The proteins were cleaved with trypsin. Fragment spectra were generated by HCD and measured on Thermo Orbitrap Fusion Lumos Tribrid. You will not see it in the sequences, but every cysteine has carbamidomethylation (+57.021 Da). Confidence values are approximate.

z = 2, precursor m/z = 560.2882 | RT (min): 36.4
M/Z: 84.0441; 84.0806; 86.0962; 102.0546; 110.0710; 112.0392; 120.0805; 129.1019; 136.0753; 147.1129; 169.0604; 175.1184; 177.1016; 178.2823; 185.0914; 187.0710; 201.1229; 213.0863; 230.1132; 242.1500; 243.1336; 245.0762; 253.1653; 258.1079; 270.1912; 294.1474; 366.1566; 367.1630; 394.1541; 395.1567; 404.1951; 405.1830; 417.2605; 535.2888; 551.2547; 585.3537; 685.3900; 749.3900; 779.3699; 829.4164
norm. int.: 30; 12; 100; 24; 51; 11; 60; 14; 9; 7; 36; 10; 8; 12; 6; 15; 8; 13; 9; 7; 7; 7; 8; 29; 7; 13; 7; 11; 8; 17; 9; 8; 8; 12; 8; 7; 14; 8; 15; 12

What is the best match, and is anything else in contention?
1. [+42.0106]-SGALDVLQM[+15.9949]K [0.99]

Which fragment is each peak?
86.0962: immonium L/I
169.0604: b2-H2O
84.0441: immonium Q-NH3
258.1079: b3
102.0546: a1
187.0710: b2
685.3900: y6-CH4SO
129.1019: y1-H2O
294.1474: y2
535.2888: y4
84.0806: immonium K-NH3
230.1132: a3
404.1951: y3-H2O
749.3900: y6
405.1830: y3-NH3
147.1129: y1
242.1500: int GAL

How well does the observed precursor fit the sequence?
A theoretical m/z of 560.2894 puts the error at -2.1 ppm.

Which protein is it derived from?
Small ribosomal subunit protein uS2B (RPSA2, A0A8I5KQE6), residues 2 to 11 (other genes whose proteins hold it: 1).